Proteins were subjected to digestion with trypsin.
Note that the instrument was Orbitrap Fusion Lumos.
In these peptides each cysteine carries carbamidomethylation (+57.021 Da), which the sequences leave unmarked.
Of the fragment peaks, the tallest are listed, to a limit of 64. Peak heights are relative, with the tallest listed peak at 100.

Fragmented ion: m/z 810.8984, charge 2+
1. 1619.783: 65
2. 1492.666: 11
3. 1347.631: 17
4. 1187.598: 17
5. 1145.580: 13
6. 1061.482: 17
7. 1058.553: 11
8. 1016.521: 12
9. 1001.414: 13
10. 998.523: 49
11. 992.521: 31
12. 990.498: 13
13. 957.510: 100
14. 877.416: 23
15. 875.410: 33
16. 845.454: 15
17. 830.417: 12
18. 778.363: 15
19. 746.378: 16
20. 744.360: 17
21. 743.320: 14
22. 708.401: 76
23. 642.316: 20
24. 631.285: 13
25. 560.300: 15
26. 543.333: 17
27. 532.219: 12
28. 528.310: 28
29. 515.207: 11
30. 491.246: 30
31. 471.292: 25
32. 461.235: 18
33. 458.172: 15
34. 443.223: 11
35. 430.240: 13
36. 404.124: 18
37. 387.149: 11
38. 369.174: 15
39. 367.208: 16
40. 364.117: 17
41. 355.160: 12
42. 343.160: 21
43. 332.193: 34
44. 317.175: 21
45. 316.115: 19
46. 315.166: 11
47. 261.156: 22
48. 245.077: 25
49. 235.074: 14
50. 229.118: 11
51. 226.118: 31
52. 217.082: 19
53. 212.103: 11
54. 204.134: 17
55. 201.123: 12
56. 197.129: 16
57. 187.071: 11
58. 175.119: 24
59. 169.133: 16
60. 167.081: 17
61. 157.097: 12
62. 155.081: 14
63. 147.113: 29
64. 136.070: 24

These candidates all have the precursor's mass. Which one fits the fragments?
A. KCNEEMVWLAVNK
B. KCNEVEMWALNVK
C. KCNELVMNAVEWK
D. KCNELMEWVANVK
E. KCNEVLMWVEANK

Candidate E. How many b and y ions match? 5 for A, 5 for B, 7 for C, 5 for D and 14 for E.

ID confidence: 0.99
Fragment assignments:
147.113: y1
261.156: y2
332.193: y3
461.235: y4
560.300: y5
746.378: y6
877.416: y7
990.498: y8
1492.666: y12
532.219: b4
631.285: b5
744.360: b6
875.410: b7
1061.482: b8
315.166: y3-17
443.223: y4-18
343.160: internal-NEV
404.124: internal-CNE